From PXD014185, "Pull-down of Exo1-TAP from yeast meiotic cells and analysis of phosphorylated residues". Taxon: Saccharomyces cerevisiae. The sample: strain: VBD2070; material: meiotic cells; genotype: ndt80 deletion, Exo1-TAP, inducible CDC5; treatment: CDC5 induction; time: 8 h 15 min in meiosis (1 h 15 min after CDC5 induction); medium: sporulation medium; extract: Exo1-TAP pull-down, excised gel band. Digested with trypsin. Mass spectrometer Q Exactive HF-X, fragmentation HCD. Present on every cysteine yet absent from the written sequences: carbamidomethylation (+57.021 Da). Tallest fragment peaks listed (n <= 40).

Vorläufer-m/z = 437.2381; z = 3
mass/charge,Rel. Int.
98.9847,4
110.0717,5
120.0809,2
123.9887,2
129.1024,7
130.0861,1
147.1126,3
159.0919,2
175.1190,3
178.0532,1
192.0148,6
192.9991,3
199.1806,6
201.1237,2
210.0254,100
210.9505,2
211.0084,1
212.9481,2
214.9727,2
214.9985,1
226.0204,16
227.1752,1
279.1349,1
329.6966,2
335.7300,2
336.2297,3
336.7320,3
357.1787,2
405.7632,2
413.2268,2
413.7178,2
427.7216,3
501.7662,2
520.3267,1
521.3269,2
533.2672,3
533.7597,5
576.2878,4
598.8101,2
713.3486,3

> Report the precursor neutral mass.
1308.692 Da, where the mass equals 3 times (m/z − 1.00728).

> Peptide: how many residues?
Number of residues: 10.

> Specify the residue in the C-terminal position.
R, that is, arginine.

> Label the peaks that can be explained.
y1	175.1190
y3	413.2268
y4	576.2878
y5	713.3486
y5++	357.1787
y6++	413.7178
y9++	598.8101
b2	227.1752
y8-H2O++	533.2672
y8-NH3++	533.7597
a2	199.1806
imm H	110.0717

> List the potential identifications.
#1 LLQEIHYHTR | 99%

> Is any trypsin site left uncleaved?
Missed sites: 0.

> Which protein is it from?
Replication factor C subunit 1 (RFC1, P38630), residues 682 to 691.

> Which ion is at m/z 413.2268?
The signal at m/z 413.2268 is annotated y3: the last 3 residues (HTR), charge 1+.

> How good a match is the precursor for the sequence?
The m/z calculates to 437.2386, so the error is -1.1 ppm.